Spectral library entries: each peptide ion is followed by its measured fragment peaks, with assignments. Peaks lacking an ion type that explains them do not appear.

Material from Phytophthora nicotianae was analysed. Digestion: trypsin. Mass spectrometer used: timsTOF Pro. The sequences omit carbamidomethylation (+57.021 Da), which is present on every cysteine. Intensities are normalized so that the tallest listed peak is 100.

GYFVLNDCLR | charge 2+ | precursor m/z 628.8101
247.146 2 internal-FV
368.163 14 b3
439.233 3 a4
448.235 5 y3
467.230 8 b4
563.264 10 y4
580.313 2 b5
619.805 1 prec-H2O++
660.281 3 y5-NH3
677.306 52 y5
773.370 3 y6-NH3
790.390 100 y6
889.459 61 y7
1036.528 30 y8
Match confidence: almost certain, 99%